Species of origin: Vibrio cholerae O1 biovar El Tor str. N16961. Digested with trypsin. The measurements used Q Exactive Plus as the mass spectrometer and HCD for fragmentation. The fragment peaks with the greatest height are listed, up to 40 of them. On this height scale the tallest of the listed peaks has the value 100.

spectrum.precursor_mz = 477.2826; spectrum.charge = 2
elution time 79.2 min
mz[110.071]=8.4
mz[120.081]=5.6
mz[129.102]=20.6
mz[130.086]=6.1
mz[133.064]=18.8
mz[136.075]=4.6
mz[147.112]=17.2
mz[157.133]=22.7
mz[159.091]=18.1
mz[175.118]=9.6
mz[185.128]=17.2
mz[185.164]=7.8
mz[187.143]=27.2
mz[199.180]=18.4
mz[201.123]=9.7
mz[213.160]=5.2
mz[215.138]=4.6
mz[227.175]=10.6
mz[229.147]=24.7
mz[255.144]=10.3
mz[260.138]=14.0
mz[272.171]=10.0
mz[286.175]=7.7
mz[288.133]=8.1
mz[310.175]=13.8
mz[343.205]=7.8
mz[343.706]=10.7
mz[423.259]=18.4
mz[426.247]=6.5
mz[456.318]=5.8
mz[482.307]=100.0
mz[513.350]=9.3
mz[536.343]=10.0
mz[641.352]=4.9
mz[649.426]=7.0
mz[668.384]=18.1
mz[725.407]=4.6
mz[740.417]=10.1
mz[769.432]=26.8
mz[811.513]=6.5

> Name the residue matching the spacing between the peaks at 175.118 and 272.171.
Peak-to-peak difference 97.053; matches proline (P), residue mass 97.053.

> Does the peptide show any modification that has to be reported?
No.

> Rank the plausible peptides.
ALTWPIPR - very high, 99%

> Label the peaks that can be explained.
482.307 [y4] | 187.143 [int LT-CO] | 769.432 [y6] | 157.133 [a2] | 159.091 [Imm-W] | 668.384 [y5] | 185.128 [b2] | 260.138 [int TW-CO] | 255.144 [y2-NH3] | 272.171 [y2] | 175.118 [y1] | 288.133 [int TW] | 286.175 [b3] | 215.138 [int LT]